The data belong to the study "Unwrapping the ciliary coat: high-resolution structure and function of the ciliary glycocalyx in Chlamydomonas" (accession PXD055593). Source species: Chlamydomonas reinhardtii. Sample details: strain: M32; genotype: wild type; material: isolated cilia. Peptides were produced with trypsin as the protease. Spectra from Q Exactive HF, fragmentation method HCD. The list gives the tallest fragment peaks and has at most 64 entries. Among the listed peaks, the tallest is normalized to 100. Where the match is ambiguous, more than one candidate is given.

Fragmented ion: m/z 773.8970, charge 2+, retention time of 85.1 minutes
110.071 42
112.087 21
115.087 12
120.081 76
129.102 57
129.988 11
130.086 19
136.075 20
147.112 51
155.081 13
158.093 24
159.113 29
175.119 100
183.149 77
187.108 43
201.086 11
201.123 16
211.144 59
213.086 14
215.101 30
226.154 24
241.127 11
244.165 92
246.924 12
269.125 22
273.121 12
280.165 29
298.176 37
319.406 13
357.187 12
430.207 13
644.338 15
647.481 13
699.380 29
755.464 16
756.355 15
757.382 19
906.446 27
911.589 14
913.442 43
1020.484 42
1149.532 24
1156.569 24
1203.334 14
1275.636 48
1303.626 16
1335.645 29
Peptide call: DVATTRPGDGVSFPK 0.90
Explained intensity: 40%
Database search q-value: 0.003
From protein: peptidylprolyl isomerase (CHLRE_13g586300v5, A8HUK0)
Organism: Chlamydomonas reinhardtii
Neutral mass: 1545.779 Da
Peptide ends: one end was not made by the enzyme
Order taken from the database: D1-V2, A3-R6, P7-D9, G10-S12
Peak annotations: 112.087 (imm(R-17)) | 120.081 (imm(F)) | 129.102 (y1-18) | 130.086 (y1-17) | 147.112 (y1) | 187.108 (a2) | 215.101 (b2) | 226.154 (y2-18) | 244.165 (y2) | 644.338 (b6) | 913.442 (b9) | 1156.569 (b12) | 1275.636 (a13) | 1303.626 (b13)